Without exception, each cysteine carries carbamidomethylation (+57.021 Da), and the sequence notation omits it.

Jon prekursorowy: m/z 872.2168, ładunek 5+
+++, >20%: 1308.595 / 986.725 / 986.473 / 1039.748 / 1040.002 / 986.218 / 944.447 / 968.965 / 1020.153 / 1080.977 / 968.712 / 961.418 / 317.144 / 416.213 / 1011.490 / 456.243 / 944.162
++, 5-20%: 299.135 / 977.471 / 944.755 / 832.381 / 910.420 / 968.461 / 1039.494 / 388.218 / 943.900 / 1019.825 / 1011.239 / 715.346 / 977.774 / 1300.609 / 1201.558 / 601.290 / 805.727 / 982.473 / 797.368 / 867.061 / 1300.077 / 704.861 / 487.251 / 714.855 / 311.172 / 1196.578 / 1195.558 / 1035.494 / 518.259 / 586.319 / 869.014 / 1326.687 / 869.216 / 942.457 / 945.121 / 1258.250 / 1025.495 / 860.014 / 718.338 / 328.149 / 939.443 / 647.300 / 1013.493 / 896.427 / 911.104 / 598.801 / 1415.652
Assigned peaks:
518.259 y5
647.300 y6 +E
718.338 y7 +A
832.381 y8 +N
961.418 y9 +E
910.420 y16 2+
1080.977 y19 2+ +PED
1195.558 y21 2+ +TK
797.368 y21 3+
1308.595 y23 2+ +PE
1415.652 y25 2+ +TI
1019.825 y28 3+ +GAV
317.144 b3 +TTN
416.213 b4 +V
487.251 b5 +A
586.319 b6 +V
1201.558 b11
601.290 b11 2+
714.855 b14 2+ +VGA
1300.077 y23-NH3 2+
299.135 b3-H2O
388.218 a4
328.149 int. PET
456.243 int. PETK
1020.153 y28 3+ 13C
First choice: TTNVAVEENKDVGAVTIPETKPEDVKEECNVENAENGEAK, probability 0.90
Modified residues: only the fixed ones | Formula: C180H294N50O73S | Mass error: -1.7 ppm | Explained intensity: 38% | Bond coverage: 17 of 39 | Protein: High-mobility group nucleosome binding domain 5 (Hmgn5, G3I1P6) | Organism: Cricetulus griseus

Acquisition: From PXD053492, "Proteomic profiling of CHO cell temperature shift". The origin of the sample is Cricetulus griseus. Experimental condition: strain: CHO-K1 (monoclonal antibody producing); material: cells; medium: SFM-II; treatment: temperature shift to 31 °C. Peptides were produced with trypsin as the protease. The fragmentation method was HCD, and the measurements were made on Orbitrap Eclipse.